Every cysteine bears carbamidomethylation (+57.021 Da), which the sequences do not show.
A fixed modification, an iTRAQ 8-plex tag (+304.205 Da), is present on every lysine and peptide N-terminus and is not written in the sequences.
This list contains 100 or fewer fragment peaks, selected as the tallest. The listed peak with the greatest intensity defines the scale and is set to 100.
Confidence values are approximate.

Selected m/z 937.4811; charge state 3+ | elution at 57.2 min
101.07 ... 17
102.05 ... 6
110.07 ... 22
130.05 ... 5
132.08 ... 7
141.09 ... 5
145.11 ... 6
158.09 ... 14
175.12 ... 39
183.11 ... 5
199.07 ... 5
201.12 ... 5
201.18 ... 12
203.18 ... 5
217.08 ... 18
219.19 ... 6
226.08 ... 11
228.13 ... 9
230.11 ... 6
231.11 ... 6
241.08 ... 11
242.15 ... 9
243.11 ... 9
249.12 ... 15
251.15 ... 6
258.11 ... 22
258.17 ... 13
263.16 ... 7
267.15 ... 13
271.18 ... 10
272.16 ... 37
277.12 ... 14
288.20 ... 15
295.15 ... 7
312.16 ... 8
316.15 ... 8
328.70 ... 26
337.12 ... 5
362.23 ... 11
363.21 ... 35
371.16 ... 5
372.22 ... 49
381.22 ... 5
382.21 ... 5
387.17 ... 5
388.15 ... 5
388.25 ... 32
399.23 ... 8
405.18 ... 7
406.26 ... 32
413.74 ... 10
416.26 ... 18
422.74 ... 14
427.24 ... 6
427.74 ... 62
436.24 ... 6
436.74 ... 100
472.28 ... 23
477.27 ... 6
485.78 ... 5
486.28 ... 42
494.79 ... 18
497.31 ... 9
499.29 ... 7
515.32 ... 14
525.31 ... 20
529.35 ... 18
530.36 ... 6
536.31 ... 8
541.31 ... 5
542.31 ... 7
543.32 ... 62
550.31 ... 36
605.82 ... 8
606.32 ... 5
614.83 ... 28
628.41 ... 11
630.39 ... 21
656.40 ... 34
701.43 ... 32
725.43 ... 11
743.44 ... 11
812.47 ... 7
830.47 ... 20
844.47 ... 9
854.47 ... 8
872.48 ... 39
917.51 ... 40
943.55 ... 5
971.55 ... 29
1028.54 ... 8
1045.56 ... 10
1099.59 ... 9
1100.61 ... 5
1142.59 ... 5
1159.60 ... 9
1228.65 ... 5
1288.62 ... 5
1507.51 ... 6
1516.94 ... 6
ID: THLSEVQEFFENQSEATLQLR
Conf.: 99%
PTMs: only the fixed ones
Matched intensity: 79%
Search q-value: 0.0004
Precursor neutral mass: 2809.421 Da
Stretches of unproven order: F9-E11
Ion assignments: Q immonium 101.07 | E immonium 102.05 | H immonium 110.07 | y1-NH3 158.09 | y1 175.12 | internal LS-H2O 183.11 | internal SE-H2O 199.07 | internal LS 201.12 | internal SE 217.08 | internal VQ 228.13 | internal QE-CO 230.11 | internal LQ 242.15 | internal NQ 243.11 | internal EF-CO 249.12 | internal HL 251.15 | internal QE 258.11 | b2-H2O²⁺ 263.16 | internal FF-CO 267.15 | y2-NH3 271.18 | b2²⁺ 272.16 | internal EF 277.12 | y2 288.20 | internal FF 295.15 | internal SEV 316.15 | b3²⁺ 328.70 | b4-H2O²⁺ 363.21 | b4²⁺ 372.22 | internal QEF-H2O 387.17 | y3-NH3 399.23 | internal QEF 405.18 | b1 406.26 | y3 416.26 | b5-H2O²⁺ 427.74 | b5²⁺ 436.74 | b6-H2O²⁺ 477.27 | b6²⁺ 486.28 | a2 515.32 | b2-H2O 525.31 | y4 529.35 | y4+i 530.36 | b7-H2O²⁺ 541.31 | b2 543.32 | b7²⁺ 550.31 | b8-H2O²⁺ 605.82 | b8-NH3²⁺ 606.32 | b8²⁺ 614.83 | a3 628.41 | y5 630.39 | b3 656.40 | y6 701.43 | b4-H2O 725.43 | b4 743.44 | y7-H2O 812.47 | y7 830.47 | b5-H2O 854.47 | b5 872.48 | y8 917.51 | a6 943.55 | b6 971.55 | y9-NH3 1028.54 | y9 1045.56 | y10 1159.60 | b8 1228.65

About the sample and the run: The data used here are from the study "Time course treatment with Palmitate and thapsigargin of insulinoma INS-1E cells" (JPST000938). Sample organism: Rattus rattus. Sample conditions: material: INS-1E insulinoma cells; strain: INS-1E. Protease for the digest: trypsin. Acquired on LTQ Orbitrap Velos with HCD.